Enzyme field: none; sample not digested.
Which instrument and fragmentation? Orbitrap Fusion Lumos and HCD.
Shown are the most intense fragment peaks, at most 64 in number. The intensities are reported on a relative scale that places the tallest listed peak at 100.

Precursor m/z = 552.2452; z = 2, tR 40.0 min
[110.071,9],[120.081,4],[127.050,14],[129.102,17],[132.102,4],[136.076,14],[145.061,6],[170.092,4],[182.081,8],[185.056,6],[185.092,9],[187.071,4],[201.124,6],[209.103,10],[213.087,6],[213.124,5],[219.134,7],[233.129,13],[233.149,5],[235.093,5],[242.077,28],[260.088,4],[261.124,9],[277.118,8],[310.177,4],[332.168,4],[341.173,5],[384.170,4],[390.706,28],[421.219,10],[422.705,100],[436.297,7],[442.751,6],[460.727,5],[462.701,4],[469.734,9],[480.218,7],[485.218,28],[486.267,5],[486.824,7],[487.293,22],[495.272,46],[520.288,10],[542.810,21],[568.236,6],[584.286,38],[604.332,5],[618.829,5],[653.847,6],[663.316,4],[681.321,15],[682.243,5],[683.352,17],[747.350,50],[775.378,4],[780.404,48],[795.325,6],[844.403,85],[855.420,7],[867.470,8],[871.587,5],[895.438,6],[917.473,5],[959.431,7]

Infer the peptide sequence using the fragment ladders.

With a charge of 2+, the precursor at m/z 552.2452 amounts to 1102.476 Da as a neutral molecule.

y fragments, read from the C-terminus, starting with one water and one proton (19.018):
y1 182.081: +163.063 = Y
y3 485.218: +303.137 = a gap (could be M(+15.99) + R, in either order)
y4 584.286: +99.068 = V
y5 747.350: +163.064 = Y
y6 844.403: +97.053 = P
y7 959.431: +115.028 = D
Mass difference, last y ion to MH+: 144.05 = a gap (could be G + S, in either order)

b ladder from the N-terminus, baseline proton = 1.007:
b2 145.061: +144.054 = a gap (could be G + S, in either order)
b3 260.088: +115.027 = D
b ion 775.378: +515.290 = a gap, left open
Last b -> MH+ - H2O (whole peptide): 310.09 = a gap (could be M(+15.99) + Y, in either order)

b 775.378 plus y 485.218 differs from the neutral mass plus two protons by 156.11 = R
b 775.378 plus y 182.081 differs from the neutral mass plus two protons by 147.03 = M(+15.99)

These steps get as far as [144.054 Da]DPYVRM[Oxidation]Y, leaving the gaps open.

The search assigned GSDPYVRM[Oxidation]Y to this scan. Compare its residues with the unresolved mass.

- GS: calculated 144.053, observed 144.054
Whole peptide: calculated 1102.475 Da, measured 1102.476.

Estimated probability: 0.99
Peak annotations:
y1: 182.081
y3: 485.218
y4: 584.286
y5: 747.350
y6: 844.403
y6^2: 422.705
y7: 959.431
y7^2: 480.218
b2: 145.061
b3: 260.088
b7: 775.378
y3-64: 421.219
y4-64: 520.288
y5-64: 683.352
y6-64: 780.404
y6-64^2: 390.706
b2-18: 127.050
b3-18: 242.077
internal-DP-28: 185.092
internal-DP: 213.087
internal-PY-28: 233.129
internal-PY: 261.124
Imm-Y: 136.076